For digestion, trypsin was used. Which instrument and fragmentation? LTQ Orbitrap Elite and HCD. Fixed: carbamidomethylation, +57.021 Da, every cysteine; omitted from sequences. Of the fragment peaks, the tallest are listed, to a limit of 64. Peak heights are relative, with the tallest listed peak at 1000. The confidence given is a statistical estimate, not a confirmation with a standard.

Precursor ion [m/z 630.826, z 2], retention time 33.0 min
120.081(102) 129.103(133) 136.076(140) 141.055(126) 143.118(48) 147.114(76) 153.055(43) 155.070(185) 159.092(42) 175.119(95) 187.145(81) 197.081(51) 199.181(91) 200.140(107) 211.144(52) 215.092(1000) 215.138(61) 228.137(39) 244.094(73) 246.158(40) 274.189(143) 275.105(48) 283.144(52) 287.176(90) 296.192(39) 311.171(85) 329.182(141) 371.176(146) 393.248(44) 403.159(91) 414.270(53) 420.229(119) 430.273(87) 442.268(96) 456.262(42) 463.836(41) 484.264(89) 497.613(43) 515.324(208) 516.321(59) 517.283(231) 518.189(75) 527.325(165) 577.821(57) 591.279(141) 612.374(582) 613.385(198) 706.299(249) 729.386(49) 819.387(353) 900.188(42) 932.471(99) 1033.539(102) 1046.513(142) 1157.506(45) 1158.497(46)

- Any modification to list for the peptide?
  No, none.

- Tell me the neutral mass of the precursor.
  1259.637 Da, where the mass equals 2 times (m/z − 1.00728).

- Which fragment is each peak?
  175.12 y1+, 274.19 y2+, 591.28 y5+, 706.30 y6+, 819.39 y7+, 932.47 y8+, 1046.51 y9+, 215.14 b2+, 329.18 b3+, 442.27 b4+, 311.17 b3-H2O+, 187.15 a2+, 414.27 a4+

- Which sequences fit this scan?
  LTNLLDSDDVR
Probability: 99%